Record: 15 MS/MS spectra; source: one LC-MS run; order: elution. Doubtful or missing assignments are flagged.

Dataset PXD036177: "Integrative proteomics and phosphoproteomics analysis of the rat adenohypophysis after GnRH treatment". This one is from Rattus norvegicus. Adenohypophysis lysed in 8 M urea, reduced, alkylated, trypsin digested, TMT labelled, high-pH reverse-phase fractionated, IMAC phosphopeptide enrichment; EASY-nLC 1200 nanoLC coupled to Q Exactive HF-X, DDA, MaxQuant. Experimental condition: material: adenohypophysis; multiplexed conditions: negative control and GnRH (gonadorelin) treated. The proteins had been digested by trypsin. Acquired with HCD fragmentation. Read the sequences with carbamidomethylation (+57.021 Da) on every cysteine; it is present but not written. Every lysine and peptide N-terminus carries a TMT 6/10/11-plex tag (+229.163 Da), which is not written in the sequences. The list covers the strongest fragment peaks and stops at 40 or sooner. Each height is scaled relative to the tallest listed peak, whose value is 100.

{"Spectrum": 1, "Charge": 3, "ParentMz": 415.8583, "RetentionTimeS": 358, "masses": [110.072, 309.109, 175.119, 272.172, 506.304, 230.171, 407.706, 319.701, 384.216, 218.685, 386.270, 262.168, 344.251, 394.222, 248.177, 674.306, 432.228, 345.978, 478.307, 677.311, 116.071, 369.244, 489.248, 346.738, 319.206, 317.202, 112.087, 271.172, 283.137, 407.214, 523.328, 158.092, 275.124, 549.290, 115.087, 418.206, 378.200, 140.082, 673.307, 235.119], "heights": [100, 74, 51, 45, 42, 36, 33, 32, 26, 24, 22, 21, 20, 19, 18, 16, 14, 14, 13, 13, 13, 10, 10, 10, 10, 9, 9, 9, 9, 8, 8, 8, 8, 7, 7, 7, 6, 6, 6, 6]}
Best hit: no confident match

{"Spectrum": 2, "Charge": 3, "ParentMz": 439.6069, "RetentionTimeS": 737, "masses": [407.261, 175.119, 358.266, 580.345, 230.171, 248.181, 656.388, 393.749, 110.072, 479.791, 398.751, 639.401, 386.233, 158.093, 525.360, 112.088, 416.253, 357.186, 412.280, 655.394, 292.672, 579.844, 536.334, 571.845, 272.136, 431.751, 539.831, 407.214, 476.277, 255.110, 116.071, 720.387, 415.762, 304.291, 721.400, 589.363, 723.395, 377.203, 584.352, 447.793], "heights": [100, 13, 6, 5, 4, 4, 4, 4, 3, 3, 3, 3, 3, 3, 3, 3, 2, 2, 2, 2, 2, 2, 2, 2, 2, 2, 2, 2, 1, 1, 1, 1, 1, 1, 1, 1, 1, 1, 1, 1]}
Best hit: none found

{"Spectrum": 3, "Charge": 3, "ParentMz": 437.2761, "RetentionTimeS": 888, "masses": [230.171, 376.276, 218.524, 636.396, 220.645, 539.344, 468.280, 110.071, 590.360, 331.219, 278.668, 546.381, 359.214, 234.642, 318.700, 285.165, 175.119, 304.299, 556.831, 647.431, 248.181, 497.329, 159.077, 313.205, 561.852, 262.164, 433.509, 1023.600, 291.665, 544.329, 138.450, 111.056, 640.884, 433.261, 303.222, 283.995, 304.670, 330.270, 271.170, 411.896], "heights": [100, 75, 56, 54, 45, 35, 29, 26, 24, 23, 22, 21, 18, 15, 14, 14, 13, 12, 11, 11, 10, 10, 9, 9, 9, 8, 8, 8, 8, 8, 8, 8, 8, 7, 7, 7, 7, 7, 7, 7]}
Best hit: unidentified

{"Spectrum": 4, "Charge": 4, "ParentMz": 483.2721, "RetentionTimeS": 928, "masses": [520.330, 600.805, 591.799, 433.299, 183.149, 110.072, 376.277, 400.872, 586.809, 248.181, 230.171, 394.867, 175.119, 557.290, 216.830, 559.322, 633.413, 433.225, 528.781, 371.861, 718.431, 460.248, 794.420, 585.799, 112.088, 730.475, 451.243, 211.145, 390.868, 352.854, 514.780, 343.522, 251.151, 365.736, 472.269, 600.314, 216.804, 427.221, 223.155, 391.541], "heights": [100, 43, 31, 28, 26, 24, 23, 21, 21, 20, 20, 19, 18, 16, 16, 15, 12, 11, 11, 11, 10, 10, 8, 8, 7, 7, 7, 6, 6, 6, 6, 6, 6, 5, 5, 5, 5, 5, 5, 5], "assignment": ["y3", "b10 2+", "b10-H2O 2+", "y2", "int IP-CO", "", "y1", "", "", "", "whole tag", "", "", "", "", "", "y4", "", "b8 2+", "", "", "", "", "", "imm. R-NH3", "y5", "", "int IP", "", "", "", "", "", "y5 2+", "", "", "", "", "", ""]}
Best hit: CRGIPGDASGPLSGK - 90%
Matched intensity: 52%; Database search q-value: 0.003; Order not fixed by the main ion series: C1-A8, S9-G10

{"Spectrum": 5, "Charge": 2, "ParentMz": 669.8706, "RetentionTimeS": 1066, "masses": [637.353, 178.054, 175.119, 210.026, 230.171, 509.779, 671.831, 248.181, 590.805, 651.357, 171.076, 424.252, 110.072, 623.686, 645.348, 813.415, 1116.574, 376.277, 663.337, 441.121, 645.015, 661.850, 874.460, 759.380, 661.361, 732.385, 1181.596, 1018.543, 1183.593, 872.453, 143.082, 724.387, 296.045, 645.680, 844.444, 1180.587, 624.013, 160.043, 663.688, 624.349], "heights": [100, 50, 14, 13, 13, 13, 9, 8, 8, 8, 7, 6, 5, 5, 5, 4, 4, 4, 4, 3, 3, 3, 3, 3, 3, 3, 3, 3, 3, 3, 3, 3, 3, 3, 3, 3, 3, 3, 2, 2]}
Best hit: not identified

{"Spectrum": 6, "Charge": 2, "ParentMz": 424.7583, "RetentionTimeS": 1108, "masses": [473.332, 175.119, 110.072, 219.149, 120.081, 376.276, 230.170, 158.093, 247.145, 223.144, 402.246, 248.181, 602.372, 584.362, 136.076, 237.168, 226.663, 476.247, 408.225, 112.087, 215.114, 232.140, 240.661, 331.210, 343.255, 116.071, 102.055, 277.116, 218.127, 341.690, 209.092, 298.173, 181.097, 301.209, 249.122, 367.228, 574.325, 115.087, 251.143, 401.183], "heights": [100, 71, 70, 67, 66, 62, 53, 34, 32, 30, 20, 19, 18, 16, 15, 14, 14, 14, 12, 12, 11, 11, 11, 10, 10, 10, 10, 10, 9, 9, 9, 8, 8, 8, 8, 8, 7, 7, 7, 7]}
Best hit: unidentified

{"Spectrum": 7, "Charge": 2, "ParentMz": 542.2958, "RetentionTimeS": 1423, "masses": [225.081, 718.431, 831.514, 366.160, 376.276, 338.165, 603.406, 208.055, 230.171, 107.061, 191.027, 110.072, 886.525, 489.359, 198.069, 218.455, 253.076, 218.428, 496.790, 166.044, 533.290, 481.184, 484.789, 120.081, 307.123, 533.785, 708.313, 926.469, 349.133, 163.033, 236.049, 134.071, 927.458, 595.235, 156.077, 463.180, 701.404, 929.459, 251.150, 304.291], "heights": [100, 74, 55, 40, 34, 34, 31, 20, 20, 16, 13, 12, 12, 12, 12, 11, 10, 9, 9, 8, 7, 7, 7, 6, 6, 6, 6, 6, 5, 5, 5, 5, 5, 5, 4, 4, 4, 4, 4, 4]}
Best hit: no confident match

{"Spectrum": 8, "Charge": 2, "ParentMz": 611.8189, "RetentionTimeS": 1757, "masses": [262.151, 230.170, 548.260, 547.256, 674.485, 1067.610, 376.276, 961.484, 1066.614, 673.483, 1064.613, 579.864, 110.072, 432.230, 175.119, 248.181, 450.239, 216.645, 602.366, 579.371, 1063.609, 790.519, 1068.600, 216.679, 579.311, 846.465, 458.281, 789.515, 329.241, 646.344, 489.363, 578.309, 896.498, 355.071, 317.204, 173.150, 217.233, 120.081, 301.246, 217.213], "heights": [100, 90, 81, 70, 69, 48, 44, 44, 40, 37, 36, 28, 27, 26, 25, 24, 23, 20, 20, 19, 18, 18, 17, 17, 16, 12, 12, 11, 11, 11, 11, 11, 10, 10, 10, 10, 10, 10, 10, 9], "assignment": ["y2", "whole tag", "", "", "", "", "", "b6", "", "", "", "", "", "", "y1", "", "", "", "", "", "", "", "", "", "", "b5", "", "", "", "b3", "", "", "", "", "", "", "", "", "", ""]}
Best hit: WTEISDSR - 70%

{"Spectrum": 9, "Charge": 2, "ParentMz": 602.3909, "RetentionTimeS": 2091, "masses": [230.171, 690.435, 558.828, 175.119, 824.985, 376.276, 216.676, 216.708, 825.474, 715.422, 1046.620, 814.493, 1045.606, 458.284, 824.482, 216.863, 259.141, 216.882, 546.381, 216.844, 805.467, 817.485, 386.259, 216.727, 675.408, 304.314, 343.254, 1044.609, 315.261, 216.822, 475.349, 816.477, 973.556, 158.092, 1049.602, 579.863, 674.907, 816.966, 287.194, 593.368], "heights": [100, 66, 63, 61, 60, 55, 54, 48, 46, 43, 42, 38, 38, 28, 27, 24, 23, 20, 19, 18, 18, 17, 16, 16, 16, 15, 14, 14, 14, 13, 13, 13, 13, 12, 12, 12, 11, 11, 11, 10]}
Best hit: unknown

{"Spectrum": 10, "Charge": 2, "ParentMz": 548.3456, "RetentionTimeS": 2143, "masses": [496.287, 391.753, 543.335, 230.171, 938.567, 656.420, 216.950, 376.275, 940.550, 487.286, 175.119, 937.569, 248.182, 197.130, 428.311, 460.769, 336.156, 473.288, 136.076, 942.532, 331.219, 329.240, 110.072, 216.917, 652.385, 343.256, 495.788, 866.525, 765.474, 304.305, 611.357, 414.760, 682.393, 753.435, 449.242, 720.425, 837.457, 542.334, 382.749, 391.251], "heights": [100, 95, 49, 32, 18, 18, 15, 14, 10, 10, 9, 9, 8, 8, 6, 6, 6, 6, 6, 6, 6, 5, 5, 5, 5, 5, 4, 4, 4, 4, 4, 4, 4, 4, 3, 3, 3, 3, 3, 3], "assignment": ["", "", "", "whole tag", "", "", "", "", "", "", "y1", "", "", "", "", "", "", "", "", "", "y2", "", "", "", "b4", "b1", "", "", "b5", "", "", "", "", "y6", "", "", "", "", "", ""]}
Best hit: LPPDIRR - 30%; else LPPVERR - 15%; else LPPDLRR - 5%

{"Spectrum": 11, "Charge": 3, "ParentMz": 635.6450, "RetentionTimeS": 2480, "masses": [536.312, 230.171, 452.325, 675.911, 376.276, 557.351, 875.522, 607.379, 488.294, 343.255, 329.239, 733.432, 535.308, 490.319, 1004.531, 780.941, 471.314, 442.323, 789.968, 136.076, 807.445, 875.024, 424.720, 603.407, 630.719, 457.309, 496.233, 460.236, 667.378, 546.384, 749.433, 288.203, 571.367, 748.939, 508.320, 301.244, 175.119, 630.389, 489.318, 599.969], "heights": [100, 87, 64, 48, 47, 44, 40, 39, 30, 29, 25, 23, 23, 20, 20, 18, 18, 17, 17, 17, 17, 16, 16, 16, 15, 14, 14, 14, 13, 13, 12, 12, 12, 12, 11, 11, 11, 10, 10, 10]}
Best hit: unidentified

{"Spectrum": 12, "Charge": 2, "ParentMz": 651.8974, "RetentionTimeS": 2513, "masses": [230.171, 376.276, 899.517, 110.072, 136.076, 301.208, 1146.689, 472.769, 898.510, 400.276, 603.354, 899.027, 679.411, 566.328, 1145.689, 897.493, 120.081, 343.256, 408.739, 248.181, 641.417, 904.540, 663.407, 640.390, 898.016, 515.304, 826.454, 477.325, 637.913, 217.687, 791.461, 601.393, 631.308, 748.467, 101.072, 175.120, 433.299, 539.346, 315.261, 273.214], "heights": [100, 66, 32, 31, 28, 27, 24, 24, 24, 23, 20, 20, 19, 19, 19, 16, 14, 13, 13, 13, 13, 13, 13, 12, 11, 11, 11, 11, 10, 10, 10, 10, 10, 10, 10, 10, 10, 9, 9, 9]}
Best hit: not identified
Some peaks fit a peptide that may have been co-isolated: AQHLHQLAADTYK, charge 3, m/z 652.04; its peaks: y1 376.276, b3 566.328, y3 640.390, b4 679.411, y5 826.454, y6 897.493

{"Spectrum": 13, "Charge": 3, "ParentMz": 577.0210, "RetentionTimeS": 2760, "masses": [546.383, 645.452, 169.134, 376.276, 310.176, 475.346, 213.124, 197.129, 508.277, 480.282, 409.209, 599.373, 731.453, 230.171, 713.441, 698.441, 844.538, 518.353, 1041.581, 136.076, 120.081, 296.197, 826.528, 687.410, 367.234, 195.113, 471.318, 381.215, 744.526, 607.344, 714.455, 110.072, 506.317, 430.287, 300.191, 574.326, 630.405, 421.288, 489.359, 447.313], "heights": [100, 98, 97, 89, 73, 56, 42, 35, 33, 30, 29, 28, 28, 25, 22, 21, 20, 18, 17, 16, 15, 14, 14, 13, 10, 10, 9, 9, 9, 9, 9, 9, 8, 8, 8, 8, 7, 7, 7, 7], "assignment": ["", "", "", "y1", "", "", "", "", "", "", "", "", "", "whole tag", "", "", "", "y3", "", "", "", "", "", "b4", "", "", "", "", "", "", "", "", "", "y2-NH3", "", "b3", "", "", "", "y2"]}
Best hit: NVMILTNPVAAK - 70%
Probably co-isolated: VTISTLPPP, charge 2, m/z 577.36; its peaks: y2 213.124, y3 310.176, b4 630.405, b5 731.453, b6 844.538

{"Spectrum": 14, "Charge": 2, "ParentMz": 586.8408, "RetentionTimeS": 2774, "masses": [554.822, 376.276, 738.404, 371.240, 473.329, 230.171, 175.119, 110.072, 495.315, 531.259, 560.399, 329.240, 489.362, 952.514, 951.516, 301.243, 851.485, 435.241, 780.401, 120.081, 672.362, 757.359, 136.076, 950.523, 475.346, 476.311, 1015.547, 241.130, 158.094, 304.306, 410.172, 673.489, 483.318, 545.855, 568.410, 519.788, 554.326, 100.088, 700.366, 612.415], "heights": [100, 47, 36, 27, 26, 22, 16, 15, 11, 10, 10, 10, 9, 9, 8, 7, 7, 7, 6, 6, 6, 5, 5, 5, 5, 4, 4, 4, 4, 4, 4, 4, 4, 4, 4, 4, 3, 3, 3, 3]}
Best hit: unidentified

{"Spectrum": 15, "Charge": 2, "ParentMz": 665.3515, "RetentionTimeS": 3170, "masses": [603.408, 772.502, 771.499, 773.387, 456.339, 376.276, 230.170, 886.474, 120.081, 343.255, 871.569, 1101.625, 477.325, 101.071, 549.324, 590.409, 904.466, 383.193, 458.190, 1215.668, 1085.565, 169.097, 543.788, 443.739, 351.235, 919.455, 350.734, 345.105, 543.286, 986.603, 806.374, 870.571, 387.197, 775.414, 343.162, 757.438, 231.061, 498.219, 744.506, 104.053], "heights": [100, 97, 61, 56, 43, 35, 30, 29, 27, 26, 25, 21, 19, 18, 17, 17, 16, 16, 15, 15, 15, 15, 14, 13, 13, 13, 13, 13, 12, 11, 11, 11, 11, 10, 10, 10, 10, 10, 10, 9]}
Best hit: no confident match